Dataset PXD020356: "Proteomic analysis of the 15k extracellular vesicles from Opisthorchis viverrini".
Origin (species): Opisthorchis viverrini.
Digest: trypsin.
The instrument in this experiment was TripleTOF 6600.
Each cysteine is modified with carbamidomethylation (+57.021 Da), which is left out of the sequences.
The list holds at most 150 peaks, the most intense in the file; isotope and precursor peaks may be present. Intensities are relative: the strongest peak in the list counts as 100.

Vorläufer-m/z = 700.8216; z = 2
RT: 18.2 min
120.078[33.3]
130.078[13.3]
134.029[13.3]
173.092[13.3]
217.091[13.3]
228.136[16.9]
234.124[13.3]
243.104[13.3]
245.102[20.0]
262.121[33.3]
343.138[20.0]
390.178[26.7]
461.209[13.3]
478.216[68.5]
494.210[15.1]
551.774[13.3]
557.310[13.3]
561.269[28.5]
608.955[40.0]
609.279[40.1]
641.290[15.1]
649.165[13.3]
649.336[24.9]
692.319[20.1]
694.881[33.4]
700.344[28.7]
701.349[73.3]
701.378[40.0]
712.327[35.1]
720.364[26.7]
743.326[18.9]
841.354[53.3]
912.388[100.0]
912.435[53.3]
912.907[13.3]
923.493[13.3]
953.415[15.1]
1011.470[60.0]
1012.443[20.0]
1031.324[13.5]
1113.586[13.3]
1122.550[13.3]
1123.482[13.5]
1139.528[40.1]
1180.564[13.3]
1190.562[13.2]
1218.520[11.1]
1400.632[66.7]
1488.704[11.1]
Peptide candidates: {"FNQVAEAYSEDK": "almost certain, 99%"}
Modifications: none
Elemental formula: C61H89N15O23
Calculated monoisotopic mass: 1399.6256 Da
Bonds covered: 7 of 11
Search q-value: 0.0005
Organism: Opisthorchis viverrini
Neutral mass: 1399.629 Da
Residues whose order the peaks leave open: F1-N2, S9-K12
What each peak is: 120.078 F immonium, 228.136 internal QV, 234.124 a2, 262.121 b2, 390.178 b3, 478.216 y4, 561.269 y10-H2O(2+), 641.290 y5, 692.319 p-NH3(2+), 712.327 y6, 743.326 b7-NH3, 841.354 y7, 912.388 y8, 1011.470 y9, 1139.528 y10, 1400.632 p